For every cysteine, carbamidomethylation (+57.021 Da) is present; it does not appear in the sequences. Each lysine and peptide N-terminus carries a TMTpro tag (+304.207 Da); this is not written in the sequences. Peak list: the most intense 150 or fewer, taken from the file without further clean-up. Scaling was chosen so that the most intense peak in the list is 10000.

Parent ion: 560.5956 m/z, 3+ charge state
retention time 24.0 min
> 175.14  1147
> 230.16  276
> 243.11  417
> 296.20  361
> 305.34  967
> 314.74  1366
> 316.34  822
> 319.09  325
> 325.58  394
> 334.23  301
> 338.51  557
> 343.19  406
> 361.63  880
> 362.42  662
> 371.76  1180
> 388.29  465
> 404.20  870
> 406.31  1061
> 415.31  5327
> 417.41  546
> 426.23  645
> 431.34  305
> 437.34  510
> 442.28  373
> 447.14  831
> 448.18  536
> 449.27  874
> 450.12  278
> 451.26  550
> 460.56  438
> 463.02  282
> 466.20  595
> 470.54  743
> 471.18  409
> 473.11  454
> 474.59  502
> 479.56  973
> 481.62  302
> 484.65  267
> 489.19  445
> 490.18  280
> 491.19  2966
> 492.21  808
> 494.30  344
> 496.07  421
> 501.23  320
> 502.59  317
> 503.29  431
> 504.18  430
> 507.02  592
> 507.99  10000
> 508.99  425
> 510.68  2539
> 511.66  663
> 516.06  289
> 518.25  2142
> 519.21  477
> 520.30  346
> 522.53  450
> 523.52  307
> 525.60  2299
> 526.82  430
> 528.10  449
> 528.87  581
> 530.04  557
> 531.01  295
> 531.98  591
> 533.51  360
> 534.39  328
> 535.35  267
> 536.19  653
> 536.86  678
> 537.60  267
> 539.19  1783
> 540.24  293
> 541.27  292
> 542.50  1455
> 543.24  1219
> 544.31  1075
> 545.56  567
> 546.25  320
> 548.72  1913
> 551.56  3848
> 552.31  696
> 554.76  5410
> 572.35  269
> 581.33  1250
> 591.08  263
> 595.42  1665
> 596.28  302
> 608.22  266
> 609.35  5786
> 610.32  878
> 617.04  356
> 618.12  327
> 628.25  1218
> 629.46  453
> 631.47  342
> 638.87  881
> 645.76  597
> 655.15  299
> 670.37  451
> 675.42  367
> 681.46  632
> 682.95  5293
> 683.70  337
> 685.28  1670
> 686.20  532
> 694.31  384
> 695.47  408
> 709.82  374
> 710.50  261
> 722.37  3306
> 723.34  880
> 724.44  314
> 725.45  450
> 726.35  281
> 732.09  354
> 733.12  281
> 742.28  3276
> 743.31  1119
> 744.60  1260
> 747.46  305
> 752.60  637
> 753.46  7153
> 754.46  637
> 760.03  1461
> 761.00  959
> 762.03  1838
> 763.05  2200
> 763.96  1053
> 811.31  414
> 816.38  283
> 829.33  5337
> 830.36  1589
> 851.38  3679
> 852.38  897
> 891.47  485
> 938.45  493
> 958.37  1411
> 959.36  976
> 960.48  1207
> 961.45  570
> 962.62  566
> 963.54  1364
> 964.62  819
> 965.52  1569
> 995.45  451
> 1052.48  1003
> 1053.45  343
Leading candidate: GSCLESGGHSNDR (confidence 99%)
Modifications: only the fixed ones
Formula: C59[13C]7H107N21[15N]2O26S
Monoisotopic mass: 1678.7654 Da
Matched intensity: 42%
Source protein: Uncharacterized protein FLJ45252 (Q6ZSR9)
Protein's organism: Homo sapiens
Matched peaks: 175.14: y1, 371.76: y7²⁺, 404.20: y3, 406.31: y8-H2O²⁺, 415.31: y8²⁺, 449.27: b2, 450.12: b2 iso1, 479.56: y9²⁺, 491.19: y4, 492.21: y4 iso1, 554.76: precursor-H2O³⁺, 581.33: a3, 595.42: b9²⁺, 609.35: b3, 610.32: b3 iso1, 628.25: y5, 638.87: b10²⁺, 685.28: y6, 686.20: y6 iso1, 722.37: b4, 723.34: b4 iso1, 742.28: y7, 743.31: y7 iso1, 753.46: b12²⁺, 829.33: y8, 830.36: y8 iso1, 851.38: b5, 852.38: b5 iso1, 938.45: b6, 958.37: y9, 959.36: y9 iso1, 995.45: b7, 1052.48: b8

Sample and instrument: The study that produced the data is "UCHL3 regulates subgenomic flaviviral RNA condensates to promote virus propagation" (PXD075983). Sample origin: Homo sapiens. Conditions of this sample: strain: HEK293; material: streptavidin pulldown of cell lysate; extract: biotinylated proteins (BASU proximity labelling, streptavidin enrichment); mixed conditions: ZIKV sfRNA-BoxB or control RNA motif, Zika virus or mock infection. Digestion: trypsin. These are CID spectra acquired on Q Exactive HF. Fragments were measured at unit resolution, so match them within 0.5 m/z.